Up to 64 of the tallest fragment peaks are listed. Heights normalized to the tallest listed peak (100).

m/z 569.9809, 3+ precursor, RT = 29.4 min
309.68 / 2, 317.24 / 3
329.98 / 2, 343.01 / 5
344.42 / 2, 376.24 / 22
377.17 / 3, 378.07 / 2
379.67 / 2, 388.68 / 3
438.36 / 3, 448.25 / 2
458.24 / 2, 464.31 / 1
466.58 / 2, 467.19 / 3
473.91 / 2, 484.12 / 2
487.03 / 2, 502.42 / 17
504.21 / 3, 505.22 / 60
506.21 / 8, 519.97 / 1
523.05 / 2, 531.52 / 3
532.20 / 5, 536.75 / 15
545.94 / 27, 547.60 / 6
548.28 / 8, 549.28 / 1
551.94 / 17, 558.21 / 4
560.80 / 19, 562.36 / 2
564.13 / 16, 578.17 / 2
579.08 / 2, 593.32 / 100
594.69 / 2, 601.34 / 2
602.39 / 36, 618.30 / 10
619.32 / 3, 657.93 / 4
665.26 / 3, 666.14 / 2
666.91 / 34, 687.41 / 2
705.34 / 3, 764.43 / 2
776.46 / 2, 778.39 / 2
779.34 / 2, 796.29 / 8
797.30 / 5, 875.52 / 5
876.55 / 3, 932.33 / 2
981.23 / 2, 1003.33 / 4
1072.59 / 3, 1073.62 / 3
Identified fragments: 376.24 -> y1, 505.22 -> y2, 705.34 -> y4, 875.52 -> b6, 438.36 -> b6^2+, 932.33 -> b7, 1003.33 -> b8, 502.42 -> b8^2+, 602.39 -> b10^2+, 666.91 -> b11^2+, 593.32 -> b10-18^2+, 536.75 -> b9-18^2+ or y9-18^2+, 545.94 -> y9^2+ or b9^2+, 618.30 -> y3 or b3, 564.13 -> parent-18^3+, 377.17 -> y1 isotope, 506.21 -> y2 isotope, 876.55 -> b6 isotope
Assignment: [+229.1629]-QEMTGVGASLEK[+229.1629], very high, 99%
Formula: C67[13C]8H128N16[15N]2O24S
Theoretical neutral mass: 1706.9279 Da
Intensity explained: 71%
Bond coverage: 5 of 11
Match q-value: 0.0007
Neutral mass: 1706.921 Da
Order not shown by the fragments: Q1-V6, S9-L10

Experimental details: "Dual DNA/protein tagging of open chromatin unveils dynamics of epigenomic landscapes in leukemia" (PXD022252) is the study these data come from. Sample species: Homo sapiens. The sample: material: nuclear lysate; extract: streptavidin enrichment of biotin-tagged chromatin proteins. Digestion: trypsin. Instrument: LTQ Orbitrap (fragmentation by CID). MS2 resolution: low (0.5 m/z tolerance).